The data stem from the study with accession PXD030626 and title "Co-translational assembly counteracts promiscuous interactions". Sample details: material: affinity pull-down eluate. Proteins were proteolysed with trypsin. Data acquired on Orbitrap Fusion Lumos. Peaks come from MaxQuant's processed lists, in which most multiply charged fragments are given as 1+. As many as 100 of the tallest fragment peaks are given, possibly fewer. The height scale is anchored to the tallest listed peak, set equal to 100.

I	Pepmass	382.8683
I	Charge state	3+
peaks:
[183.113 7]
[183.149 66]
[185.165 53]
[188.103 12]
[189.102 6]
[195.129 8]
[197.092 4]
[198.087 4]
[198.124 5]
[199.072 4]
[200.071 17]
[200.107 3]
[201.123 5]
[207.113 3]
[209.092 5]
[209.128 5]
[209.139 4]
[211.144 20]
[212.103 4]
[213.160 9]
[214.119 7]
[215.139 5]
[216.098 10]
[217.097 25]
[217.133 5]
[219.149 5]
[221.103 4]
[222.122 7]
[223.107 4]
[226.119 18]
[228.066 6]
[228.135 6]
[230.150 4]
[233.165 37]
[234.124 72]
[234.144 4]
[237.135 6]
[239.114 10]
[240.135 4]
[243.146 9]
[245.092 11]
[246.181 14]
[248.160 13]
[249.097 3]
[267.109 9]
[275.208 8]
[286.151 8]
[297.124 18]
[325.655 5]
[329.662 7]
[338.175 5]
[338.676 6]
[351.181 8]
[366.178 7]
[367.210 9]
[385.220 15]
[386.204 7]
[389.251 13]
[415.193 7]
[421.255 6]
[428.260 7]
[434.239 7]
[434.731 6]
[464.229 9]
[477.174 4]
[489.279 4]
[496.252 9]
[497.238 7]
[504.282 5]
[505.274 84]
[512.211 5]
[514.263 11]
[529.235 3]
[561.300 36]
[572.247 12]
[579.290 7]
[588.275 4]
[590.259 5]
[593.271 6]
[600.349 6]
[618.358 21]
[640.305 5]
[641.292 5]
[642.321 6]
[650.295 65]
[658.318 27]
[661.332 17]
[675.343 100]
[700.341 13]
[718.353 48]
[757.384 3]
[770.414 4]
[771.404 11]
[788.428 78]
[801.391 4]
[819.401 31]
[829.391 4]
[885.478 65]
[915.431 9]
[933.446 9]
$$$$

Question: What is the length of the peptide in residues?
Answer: Residue count: 10.

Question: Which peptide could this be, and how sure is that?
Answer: NFPLNGDNKK (99%)

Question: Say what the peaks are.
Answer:
275.21,y2
389.25,y3
195.13,y3^2
504.28,y4
561.30,y5
675.34,y6
338.18,y6^2
788.43,y7
885.48,y8
658.32,y6-17
329.66,y6-17^2
770.41,y7-18
771.40,y7-17
386.20,y7-17^2
434.24,y8-18^2
434.73,y8-17^2
245.09,b2-17
234.12,a2
415.19,int(GDNK)
497.24,int(PLNGD)

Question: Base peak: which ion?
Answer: Ion: y6. m/z: 675.343. Corresponds to the last 6 residues (NGDNKK), charge 1+.

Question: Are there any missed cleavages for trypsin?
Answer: 1; cleavage was missed after K9.

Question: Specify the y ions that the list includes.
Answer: y2, y3, y4, y5, y6, y7 and y8.